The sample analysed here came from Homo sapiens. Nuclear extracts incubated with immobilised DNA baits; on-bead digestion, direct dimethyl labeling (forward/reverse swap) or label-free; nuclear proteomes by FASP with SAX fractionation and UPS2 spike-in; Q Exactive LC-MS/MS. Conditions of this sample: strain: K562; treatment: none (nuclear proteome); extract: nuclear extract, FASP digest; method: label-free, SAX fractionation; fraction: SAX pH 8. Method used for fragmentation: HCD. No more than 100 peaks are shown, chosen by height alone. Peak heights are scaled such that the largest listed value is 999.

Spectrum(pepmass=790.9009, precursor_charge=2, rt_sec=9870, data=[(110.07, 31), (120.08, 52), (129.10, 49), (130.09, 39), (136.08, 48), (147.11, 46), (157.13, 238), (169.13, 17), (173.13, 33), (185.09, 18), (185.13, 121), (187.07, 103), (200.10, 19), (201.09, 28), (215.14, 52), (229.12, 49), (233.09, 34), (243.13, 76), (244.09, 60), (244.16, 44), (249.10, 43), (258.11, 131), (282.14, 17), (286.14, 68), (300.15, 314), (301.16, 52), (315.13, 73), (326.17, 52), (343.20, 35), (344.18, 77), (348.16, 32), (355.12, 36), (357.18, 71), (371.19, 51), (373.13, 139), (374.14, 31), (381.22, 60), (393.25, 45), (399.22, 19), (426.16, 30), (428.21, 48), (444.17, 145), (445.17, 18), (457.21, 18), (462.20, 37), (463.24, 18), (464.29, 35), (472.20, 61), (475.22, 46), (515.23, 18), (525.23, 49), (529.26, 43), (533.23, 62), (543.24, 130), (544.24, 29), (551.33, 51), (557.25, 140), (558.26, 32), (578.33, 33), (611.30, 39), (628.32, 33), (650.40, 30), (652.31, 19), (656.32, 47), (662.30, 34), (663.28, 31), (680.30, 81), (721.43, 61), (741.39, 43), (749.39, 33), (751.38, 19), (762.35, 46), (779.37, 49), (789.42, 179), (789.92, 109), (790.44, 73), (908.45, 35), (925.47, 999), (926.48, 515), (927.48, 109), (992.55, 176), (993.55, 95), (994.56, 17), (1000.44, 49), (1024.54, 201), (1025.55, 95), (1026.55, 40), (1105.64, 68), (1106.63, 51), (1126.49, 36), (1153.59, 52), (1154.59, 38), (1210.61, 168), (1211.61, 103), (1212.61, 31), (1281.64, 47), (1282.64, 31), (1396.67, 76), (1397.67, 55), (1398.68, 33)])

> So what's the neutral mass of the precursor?
Using (m/z − 1.00728) × 2, the mass is 1579.787 Da.

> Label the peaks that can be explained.
120.08: imm(F), 129.10: y1-H2O, 130.09: y1-NH3, 136.08: imm(Y), 147.11: y1, 157.13: a2, 185.09: internal PS, 185.13: b2, 187.07: internal DA, 229.12: internal ID, 244.09: internal DAG, 258.11: internal AGE, 282.14: b3-H2O, 286.14: internal GEV, 300.15: b3, 301.16: b3 isotope, 326.17: internal EVP, 343.20: a4, 357.18: internal IDAG, 371.19: b4, 373.13: internal DAGE, 374.14: internal DAGE isotope, 393.25: y3, 428.21: b5, 462.20: internal PSYN, 463.24: y8^2+, 464.29: y4, 529.26: a6, 533.23: internal PSYNA, 557.25: b6, 558.26: b6 isotope, 578.33: y5, 656.32: b7, 680.30: internal PSYNAF, 741.39: y6, 908.45: y8-NH3, 925.47: y8, 926.48: y8 isotope, 927.48: y8 2nd isotope, 1024.54: y9, 1025.55: y9 isotope, 1026.55: y9 2nd isotope, 1153.59: y10, 1154.59: y10 isotope, 1210.61: y11, 1211.61: y11 isotope, 1212.61: y11 2nd isotope, 1281.64: y12, 1282.64: y12 isotope, 1396.67: y13, 1397.67: y13 isotope, 1398.68: y13 2nd isotope

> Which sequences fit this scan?
1. AIDAGEVPSYNAFVK: 99%

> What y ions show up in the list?
y1, y3, y4, y5, y6, y8, y9, y10, y11, y12 and y13.

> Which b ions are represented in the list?
b2, b3, b4, b5, b6 and b7.

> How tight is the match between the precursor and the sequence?
The expected m/z is 790.9014, making the error -0.6 ppm.